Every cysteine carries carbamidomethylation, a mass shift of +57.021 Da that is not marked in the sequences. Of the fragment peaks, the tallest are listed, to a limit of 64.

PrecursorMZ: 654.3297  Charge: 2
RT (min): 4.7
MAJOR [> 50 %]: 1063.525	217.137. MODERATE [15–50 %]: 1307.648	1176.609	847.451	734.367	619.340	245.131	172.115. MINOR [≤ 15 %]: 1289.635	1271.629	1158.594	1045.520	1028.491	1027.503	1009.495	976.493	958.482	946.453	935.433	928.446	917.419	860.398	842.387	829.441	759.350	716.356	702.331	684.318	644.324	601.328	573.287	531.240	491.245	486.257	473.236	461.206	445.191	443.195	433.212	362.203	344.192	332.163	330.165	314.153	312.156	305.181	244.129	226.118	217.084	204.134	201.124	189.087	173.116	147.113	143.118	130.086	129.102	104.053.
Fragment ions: y1 (147.113); y2 (204.134); y3 (305.181); y4 (362.203); y5 (491.245); y6 (619.340); y7 (734.367); y8 (847.451); y9 (976.493); y10 (1063.525); y11 (1176.609); b2 (245.131); b3 (332.163); b4 (461.206); b8 (946.453); y1-H2O (129.102); y1-NH3 (130.086); y4-H2O (344.192); y5-H2O (473.236); y6-H2O (601.328); y7-H2O (716.356); y8-H2O (829.441); y9-H2O (958.482); y10-H2O (1045.520); y11-H2O (1158.594); b3-H2O (314.153); b4-H2O (443.195); b8-H2O (928.446); a2 (217.137); a4 (433.212); prec (1307.648); int(SE-CO) (189.087); int(IS) (201.124); int(SE) (217.084); int(DK) (244.129); int(ISE-H2O) (312.156); int(ISE) (330.165); int(SEID) (445.191); int(EIDK) (486.257); imm(M) (104.053)
Top hit: MISEIDKEGTGK, 99%
Modifications: none
Elemental formula: C54H94N14O21S
Matched intensity: 88%
Cleavages seen: 11 of 11

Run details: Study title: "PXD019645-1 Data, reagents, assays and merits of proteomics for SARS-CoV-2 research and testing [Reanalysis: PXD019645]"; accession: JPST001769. Peptides were produced with trypsin as the protease. MS/MS acquired on Orbitrap Fusion Lumos.